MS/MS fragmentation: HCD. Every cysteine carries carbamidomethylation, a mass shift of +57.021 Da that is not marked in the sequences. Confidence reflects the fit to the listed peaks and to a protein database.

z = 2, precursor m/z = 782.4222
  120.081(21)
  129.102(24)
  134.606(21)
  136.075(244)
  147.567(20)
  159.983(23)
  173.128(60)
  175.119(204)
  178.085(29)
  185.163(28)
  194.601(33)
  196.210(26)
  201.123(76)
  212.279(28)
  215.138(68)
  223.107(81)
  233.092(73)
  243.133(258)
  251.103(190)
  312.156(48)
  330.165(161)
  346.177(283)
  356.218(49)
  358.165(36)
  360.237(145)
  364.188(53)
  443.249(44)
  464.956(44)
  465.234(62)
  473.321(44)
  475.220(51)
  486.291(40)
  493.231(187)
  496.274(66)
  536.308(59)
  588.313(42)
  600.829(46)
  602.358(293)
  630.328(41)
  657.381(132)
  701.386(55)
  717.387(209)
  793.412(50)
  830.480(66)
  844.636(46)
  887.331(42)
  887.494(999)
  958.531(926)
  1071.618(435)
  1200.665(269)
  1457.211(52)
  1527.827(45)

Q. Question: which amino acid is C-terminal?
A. The residue is arginine (R).

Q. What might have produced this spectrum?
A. YSLELAGLDEIGKR
Reliability: confident, 99%

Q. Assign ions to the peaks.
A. [(175.119, "y1"), (360.237, "y3"), (473.321, "y4"), (602.358, "y5"), (717.387, "y6"), (830.480, "y7"), (887.494, "y8"), (958.531, "y9"), (1071.618, "y10"), (536.308, "y10++"), (1200.665, "y11"), (600.829, "y11++"), (657.381, "y12++"), (251.103, "b2"), (364.188, "b3"), (493.231, "b4"), (233.092, "b2-H2O"), (346.177, "b3-H2O"), (475.220, "b4-H2O"), (588.313, "b5-H2O"), (223.107, "a2"), (465.234, "a4"), (173.128, "int. SL-CO"), (201.123, "int. SL"), (215.138, "int. LE-CO"), (243.133, "int. LE"), (312.156, "int. SLE-H2O"), (330.165, "int. SLE"), (356.218, "int. LEL"), (443.249, "int. SLEL"), (136.075, "immonium Y")]

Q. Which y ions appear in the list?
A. y1, y3, y4, y5, y6, y7, y8, y9, y10, y11 and y12.

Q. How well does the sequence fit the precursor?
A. Computed m/z 782.4225, giving -0.4 ppm error.

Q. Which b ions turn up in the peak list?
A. b2, b3 and b4.

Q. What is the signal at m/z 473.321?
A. The m/z 473.321 peak is y4, meaning the last 4 residues (IGKR), charge 1+.